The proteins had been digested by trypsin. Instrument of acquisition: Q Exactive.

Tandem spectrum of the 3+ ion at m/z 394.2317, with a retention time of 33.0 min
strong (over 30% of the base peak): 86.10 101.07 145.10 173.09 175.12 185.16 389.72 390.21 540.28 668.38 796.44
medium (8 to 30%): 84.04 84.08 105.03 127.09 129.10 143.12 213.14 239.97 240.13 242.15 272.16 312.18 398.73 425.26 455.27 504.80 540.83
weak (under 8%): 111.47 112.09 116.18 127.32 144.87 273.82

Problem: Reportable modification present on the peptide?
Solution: No modifications to list.

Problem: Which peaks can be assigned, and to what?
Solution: {"145.10": "a2", "86.10": "imm(L/I)", "390.21": "y6-NH3++", "173.09": "b2", "668.38": "y5", "796.44": "y6", "101.07": "imm(Q)", "389.72": "y6-H2O++", "540.28": "y4", "175.12": "y1", "425.26": "y3", "455.27": "y7++", "504.80": "y8++", "84.04": "imm(Q-NH3)", "84.08": "imm(K-NH3)", "242.15": "internal IQ", "312.18": "y2", "272.16": "b3", "398.73": "y6++", "213.14": "y3++", "112.09": "imm(R-NH3)"}

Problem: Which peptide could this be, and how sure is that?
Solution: TAVIQKDLHR
P(correct): 99%

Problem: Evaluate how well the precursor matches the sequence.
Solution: m/z calculated: 394.2314. Resulting error: +0.7 ppm.